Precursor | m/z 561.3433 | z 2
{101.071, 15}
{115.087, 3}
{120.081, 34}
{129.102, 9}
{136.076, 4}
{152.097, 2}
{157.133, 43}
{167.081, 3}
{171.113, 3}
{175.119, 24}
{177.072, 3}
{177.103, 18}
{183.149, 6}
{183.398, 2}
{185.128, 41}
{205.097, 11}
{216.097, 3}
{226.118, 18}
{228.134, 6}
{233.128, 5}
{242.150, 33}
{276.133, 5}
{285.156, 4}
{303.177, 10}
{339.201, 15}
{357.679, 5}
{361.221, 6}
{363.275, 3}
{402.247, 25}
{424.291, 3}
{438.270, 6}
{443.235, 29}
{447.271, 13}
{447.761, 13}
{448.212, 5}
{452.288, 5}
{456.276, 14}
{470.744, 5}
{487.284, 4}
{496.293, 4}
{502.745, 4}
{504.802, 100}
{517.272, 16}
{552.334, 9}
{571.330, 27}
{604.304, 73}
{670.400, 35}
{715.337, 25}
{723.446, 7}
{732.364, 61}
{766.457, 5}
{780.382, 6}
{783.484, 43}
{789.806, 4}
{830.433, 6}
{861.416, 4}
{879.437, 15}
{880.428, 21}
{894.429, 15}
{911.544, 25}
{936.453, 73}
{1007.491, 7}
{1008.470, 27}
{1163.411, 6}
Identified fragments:
175.12 y1
443.24 y4
571.33 y5
670.40 y6
783.48 y7
911.54 y8
456.28 y8++
504.80 y9++
339.20 b3
452.29 b4
766.46 y7-NH3
447.76 y8-NH3++
496.29 y9-NH3++
183.15 a2
424.29 a4
552.33 prec-H2O++
438.27 internal PQLV
101.07 imm. Q
Top hit: LPQLVKPGNR
Conf.: 0.99
Modifications: none | Elemental formula: C50H88N16O13 | Theoretical neutral mass: 1120.6717 Da | Explained intensity: 35% | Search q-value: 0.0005 | Neutral mass: 1120.672 Da | Residues whose order the peaks leave open: P7-N9
Likely also present: LAGFQSDVQR/2 at m/z 560.79, with b2 185.13, b3 242.15, y2 303.18, y3 402.25, y4 517.27, y5 604.30, y6 732.36, y7 879.44, y8 936.45, y9 1007.49

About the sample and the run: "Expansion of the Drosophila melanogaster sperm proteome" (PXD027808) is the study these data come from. The origin of the sample is Drosophila melanogaster. Recorded for this sample: strain: w1118; material: sperm from seminal vesicles; time: 7 days old; medium: cornmeal medium. Proteolytic enzyme: trypsin. Analysis was carried out on Q Exactive.